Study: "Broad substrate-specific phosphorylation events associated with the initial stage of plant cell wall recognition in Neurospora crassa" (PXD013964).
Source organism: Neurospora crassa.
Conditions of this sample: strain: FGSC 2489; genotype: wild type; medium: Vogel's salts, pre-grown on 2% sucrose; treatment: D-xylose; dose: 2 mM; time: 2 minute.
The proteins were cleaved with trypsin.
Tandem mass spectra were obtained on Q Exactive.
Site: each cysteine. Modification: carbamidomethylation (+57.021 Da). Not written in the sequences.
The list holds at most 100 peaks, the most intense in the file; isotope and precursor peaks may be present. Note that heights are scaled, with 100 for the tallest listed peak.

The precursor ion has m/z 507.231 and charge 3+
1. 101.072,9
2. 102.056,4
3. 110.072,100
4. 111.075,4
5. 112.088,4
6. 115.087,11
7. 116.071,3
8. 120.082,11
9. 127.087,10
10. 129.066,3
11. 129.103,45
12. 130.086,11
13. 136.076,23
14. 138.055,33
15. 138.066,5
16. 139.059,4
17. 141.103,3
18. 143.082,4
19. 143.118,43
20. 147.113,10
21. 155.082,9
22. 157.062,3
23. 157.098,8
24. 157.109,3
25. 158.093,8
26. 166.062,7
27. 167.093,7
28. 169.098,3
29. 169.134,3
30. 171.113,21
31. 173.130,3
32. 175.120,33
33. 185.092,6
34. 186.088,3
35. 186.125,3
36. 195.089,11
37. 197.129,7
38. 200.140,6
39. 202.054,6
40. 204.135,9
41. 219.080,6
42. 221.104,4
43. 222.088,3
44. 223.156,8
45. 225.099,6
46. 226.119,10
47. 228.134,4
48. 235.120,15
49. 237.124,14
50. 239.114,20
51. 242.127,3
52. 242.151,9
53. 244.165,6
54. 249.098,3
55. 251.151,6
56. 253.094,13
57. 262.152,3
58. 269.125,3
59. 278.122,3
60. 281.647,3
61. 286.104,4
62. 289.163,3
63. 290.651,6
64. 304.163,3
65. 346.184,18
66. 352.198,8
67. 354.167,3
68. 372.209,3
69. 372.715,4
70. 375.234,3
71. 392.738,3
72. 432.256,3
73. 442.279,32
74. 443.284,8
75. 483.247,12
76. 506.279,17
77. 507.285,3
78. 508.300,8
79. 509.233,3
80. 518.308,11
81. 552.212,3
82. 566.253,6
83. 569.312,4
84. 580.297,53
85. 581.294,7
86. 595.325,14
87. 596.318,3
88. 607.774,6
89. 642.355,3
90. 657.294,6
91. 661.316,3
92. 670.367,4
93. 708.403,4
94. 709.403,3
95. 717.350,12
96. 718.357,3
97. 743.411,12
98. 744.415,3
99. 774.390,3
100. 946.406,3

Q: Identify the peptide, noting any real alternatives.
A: GLAM[Oxidation]NANDHPHGGGR - 99%

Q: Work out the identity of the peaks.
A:
110.072	H immonium
580.297	y6+
143.118	a2+
175.120	y1+
171.113	b2+
346.184	y4+
483.247	y5+
717.350	y7+
242.151	b3+
158.093	y1-NH3+
290.651	y6++
566.253	y11++
112.088	R-NH3 immonium
111.075	H immonium M+1
718.357	y7+ M+1
509.233	y10++
289.163	y3+
242.127	y5++
946.406	y9+
157.109	y1-H2O+

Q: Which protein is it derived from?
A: Large ribosomal subunit protein uL2m (rml2, Q7SCX7), residues 319 to 333.